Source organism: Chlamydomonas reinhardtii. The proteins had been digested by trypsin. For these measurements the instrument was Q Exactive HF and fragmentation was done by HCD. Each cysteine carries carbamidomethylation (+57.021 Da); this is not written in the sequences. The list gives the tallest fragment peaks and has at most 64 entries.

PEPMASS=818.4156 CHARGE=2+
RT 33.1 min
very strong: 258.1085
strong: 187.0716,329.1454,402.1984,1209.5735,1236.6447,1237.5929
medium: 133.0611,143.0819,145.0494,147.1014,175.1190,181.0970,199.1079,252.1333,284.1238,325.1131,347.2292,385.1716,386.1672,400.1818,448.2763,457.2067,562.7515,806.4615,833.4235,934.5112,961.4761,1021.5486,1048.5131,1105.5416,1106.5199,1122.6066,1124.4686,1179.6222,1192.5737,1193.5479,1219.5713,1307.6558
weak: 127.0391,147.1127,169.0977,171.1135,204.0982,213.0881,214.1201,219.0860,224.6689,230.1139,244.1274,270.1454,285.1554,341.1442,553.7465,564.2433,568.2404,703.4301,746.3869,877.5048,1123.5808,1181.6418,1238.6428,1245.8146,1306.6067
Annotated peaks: y1 147.1127, y3 347.2292, y4 448.2763, y8 806.4615, y9 877.5048, y10 934.5112, y11 1021.5486, y12 1122.6066, y13 1179.6222, y14 1236.6447, b2 187.0716, b3 258.1085, b4 329.1454, b5 400.1818, b6 457.2067, a3 230.1139, AA internal 143.0819, AAA internal 214.1201, AAAA internal 285.1554
Best match: DAAAAGGTSGAGSTLTTVK 0.99
Molecular formula: C66H114N20O28; Calculated mass: 1634.8111 Da; Error: +3.4 ppm; Explained intensity: 41%; Taxon: Chlamydomonas reinhardtii; Observed mass: 1634.817 Da